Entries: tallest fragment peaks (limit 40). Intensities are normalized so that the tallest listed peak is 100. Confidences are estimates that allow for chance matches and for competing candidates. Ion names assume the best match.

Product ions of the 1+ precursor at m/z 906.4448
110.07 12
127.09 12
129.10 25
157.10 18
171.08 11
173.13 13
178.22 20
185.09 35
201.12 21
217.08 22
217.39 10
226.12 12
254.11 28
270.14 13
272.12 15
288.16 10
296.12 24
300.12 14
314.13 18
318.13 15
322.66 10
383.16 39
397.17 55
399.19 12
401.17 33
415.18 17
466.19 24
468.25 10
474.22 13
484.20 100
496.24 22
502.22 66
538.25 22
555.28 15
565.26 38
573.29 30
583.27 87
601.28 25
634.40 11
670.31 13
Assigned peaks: a(2) (157.10) | b(2) (185.09) | y(2)-H2O (201.12) | int(SE) (217.08) | b(3) (272.12) | y(3)-H2O (288.16) | int(PSE-H2O) (296.12) | int(SET-H2O) (300.12) | int(PSE) (314.13) | int(SET) (318.13) | b(4)-H2O (383.16) | b(4) (401.17) | int(PSET) (415.18) | a(5) (474.22) | b(5)-H2O (484.20) | b(5) (502.22) | a(6) (573.29) | b(6)-H2O (583.27) | b(6) (601.28) | b(7)-H2O (670.31)
Peptide call: SPSETVSSL (99%)
Modified residues: none
Theoretical neutral mass: 905.4342 Da
Precursor error: +3.7 ppm
Matched intensity: 62%
Backbone bonds with an ion: 5 of 8
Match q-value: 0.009
Protein: Protein SHQ1 homolog (SHQ1, Q6PI26)
Taxon: Homo sapiens
Residues the ladder does not order: S1-P2, S7-L9

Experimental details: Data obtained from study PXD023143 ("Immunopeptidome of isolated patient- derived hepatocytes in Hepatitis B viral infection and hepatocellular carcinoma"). The analysed material came from Homo sapiens. The analysis was done without digesting the sample with a protease. Instrument: Orbitrap Fusion Lumos; fragmentation: HCD.